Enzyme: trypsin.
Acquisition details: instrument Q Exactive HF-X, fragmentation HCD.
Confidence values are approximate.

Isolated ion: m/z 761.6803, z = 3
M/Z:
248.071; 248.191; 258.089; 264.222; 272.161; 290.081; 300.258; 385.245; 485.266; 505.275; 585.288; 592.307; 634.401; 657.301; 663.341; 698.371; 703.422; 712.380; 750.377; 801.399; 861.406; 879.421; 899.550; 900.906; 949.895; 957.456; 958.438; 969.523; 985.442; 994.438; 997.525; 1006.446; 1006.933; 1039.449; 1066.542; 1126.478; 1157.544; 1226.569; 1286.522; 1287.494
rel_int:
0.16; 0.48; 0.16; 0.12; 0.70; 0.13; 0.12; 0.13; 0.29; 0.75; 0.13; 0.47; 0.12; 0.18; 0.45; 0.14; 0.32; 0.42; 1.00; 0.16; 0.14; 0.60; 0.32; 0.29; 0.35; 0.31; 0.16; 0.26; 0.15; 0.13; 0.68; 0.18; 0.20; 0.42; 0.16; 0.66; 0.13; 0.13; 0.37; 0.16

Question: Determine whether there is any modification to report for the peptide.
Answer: The answer is yes: a heavy SILAC label on R6, phosphorylation on S7, carbamidomethylation on C10, carbamidomethylation on C12, carbamidomethylation on C18 and a SILAC label on K20.

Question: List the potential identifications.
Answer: TGLLSR(+6.02)S(+79.97)PVC(+57.02)SC(+57.02)ESASPC(+57.02)PK(+4.03) (prob. 0.99)

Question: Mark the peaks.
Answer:
mz,ion
248.191,y2
505.275,y4
592.307,y5
663.341,y6
750.377,y7
879.421,y8
1039.449,y9
1126.478,y10
1286.522,y11
949.895,y16(2+)
1006.446,y17(2+)
272.161,b3
385.245,b4
634.401,b6
801.399,b7
997.525,b9
1157.544,b10
861.406,y8-18
900.906,y16-98(2+)
957.456,y17-98(2+)
703.422,b7-98
899.550,b9-98
1226.569,b11-18
969.523,a9
248.071,internal C(+57.02)S
258.089,internal PC(+57.02)
290.081,internal C(+57.02)E

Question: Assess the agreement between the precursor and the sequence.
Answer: +2.2 ppm, based on a calculated m/z of 761.6786.

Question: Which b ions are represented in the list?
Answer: b3, b4, b6, b7, b9 and b10.

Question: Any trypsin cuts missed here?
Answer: None.

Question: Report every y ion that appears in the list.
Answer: y2, y4, y5, y6, y7, y8, y9, y10, y11, y16 and y17.